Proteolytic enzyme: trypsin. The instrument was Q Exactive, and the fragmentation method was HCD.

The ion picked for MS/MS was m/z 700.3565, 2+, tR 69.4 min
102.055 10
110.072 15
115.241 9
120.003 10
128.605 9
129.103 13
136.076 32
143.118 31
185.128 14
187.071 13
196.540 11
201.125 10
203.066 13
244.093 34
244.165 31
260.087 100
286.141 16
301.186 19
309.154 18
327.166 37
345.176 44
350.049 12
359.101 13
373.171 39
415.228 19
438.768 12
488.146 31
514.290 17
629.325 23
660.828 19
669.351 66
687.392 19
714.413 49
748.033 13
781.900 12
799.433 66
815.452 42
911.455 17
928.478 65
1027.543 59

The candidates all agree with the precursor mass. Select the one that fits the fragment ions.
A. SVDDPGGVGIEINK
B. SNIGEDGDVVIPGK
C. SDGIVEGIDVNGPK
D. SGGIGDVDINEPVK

SDGIVEGIDVNGPK, candidate C.

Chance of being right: 99%
Peak identities: immonium E = 102.055, y1-H2O = 129.103, EG internal = 187.071, b2 = 203.066, y2 = 244.165, b3 = 260.087, DGI internal = 286.141, y3 = 301.186, a4 = 345.176, b4 = 373.171, y4 = 415.228, y5 = 514.290, y6 = 629.325, y8 = 799.433, y9-NH3 = 911.455, y9 = 928.478, y10 = 1027.543